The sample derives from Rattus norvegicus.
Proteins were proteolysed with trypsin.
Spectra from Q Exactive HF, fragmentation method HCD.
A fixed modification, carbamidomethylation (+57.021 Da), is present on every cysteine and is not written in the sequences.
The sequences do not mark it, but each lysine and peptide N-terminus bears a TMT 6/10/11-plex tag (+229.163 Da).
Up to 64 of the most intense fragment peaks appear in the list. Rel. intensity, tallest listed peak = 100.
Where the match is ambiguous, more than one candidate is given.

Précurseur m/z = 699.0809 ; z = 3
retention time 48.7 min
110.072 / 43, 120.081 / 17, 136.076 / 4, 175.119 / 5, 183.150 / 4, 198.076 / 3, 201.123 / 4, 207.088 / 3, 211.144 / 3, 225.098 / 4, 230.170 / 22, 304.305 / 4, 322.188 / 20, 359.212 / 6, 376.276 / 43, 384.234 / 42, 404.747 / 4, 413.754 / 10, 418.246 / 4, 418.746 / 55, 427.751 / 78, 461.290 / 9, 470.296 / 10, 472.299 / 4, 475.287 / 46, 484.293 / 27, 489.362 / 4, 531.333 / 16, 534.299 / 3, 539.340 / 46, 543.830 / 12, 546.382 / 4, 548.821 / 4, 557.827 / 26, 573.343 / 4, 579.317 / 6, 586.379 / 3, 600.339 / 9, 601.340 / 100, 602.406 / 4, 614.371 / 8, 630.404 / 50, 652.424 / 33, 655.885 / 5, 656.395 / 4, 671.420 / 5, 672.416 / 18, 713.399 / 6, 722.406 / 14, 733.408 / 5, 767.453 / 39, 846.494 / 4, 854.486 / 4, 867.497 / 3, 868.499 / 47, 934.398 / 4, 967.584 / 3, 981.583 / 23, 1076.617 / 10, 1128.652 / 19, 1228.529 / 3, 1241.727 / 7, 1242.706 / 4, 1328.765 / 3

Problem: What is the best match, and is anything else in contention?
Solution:
- STLVHSLFLTDLYK - secure

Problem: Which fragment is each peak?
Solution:
427.751: b6²⁺
418.746: b6-H2O²⁺
630.404: b4
868.499: y5
539.340: y2
475.287: b7-H2O²⁺
110.072: immonium H
376.276: y1
384.234: b5²⁺
652.424: y3
484.293: b7²⁺
557.827: b8²⁺
981.583: y6
230.170: cleaved tag
1128.652: y7
120.081: immonium F
531.333: b3
722.406: b11²⁺
614.371: b9²⁺
1241.727: y8
713.399: b11-H2O²⁺
655.885: b10-H2O²⁺
136.076: immonium Y
418.246: b2
225.098: int(HS)
548.821: b8-H2O²⁺
602.406: a4
201.123: int(SL)
854.486: b6
207.088: int(HS-H2O)
967.584: b7

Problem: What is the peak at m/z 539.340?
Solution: m/z 539.340 is identified as y2, representing the last 2 residues (YK), charge 1+.

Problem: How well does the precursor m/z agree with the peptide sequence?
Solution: We calculate m/z 699.0783, so the error is +3.7 ppm.

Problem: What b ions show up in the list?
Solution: b2, b3, b4, b5, b6, b7, b8, b9 and b11.